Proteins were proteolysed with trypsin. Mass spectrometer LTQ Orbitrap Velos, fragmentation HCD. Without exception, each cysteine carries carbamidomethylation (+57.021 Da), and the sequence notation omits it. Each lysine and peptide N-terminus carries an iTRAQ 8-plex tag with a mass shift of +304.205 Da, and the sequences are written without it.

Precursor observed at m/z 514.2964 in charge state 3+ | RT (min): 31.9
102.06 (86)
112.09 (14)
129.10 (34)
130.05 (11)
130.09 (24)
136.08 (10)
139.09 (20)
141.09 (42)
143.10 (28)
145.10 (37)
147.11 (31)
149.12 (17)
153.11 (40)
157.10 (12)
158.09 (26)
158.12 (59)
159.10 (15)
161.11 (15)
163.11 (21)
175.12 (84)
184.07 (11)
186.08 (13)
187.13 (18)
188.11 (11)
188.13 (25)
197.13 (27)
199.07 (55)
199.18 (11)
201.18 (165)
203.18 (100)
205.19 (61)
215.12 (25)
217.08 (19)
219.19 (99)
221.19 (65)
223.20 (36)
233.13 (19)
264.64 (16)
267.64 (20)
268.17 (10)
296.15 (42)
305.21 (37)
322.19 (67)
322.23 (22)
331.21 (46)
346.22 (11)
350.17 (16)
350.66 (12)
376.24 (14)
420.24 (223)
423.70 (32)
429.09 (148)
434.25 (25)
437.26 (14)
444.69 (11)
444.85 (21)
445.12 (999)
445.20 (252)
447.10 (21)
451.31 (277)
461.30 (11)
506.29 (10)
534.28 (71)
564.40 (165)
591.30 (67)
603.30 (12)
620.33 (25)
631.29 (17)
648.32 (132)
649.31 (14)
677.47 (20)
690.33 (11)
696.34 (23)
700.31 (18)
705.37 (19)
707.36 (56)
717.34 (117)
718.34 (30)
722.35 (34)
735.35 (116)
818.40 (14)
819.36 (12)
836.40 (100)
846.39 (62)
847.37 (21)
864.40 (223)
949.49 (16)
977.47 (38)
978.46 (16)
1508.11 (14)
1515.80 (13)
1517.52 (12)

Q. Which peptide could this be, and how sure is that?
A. DNGGSEILK (confidence 99%)

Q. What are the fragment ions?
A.
mz,ion
451.31,y1
864.40,b6
420.24,b1
564.40,y2
648.32,b4
717.34,b5-18
735.35,b5
836.40,a6
102.06,imm(E)
534.28,b2
591.30,b3
846.39,b6-18
707.36,a5
977.47,b7
305.21,whole tag
718.34,b5-18 iso1
620.33,a4
847.37,b6-17
631.29,b4-17
949.49,a7
978.46,b7 iso1
649.31,b4 iso1
506.29,a2

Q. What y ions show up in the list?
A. y1 and y2.

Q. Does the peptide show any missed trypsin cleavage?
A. Missed cleavages: none.

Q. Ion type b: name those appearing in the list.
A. b1, b2, b3, b4, b5, b6 and b7.

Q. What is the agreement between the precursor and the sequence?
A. Calculated m/z 514.2979 implies an error of -2.9 ppm.